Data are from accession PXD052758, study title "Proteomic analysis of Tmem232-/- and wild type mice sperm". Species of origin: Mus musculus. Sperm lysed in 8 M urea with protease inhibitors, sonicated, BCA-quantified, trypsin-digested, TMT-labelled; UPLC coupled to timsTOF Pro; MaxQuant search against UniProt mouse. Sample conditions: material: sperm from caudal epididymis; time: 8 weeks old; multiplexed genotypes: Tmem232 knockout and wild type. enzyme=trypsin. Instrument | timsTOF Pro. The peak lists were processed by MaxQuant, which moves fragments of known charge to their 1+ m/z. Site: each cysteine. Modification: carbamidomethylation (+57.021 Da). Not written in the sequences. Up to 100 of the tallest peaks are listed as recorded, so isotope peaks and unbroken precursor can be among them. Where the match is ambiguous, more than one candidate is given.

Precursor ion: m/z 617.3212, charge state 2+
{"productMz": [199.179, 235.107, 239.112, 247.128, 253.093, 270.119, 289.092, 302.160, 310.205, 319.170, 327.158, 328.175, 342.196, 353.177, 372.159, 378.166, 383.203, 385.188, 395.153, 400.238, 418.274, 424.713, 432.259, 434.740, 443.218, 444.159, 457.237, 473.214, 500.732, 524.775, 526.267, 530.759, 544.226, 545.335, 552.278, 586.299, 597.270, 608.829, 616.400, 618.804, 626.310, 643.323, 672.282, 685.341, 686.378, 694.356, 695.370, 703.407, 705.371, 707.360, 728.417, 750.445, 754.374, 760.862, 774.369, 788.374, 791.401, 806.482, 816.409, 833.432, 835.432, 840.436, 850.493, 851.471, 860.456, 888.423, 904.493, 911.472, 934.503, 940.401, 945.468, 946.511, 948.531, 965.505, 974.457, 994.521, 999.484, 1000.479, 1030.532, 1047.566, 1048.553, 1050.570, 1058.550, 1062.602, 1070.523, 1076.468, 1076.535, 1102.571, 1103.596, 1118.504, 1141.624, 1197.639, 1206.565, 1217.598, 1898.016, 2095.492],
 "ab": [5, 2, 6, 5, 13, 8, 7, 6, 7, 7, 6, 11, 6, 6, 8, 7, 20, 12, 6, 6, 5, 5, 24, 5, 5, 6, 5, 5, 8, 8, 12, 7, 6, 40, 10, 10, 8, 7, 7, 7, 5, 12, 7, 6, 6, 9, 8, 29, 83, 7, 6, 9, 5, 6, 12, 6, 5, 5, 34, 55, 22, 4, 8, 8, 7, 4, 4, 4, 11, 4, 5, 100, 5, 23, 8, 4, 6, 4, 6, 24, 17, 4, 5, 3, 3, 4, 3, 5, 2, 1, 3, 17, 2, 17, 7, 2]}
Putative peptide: WTLQCIISGR (99%)
Molecular formula: C54H88N16O15S
Monoisotopic mass: 1232.6336 Da
Intensity explained: 40%
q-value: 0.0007
Protein: Fascin-3 (Fscn3, Q9QXW4)
Protein positions: 105-114
Observed mass: 1232.628 Da
Order not shown by the fragments: S8-R10
Ion assignments: b2-H2O at 270.12, y3 at 319.17, b3-H2O at 383.20, y4 at 432.26, y5 at 545.34, b5-NH3 at 672.28, y6 at 705.37, y7-NH3 at 816.41, y7 at 833.43, y8 at 946.51, y9-NH3 at 1030.53, y9 at 1047.57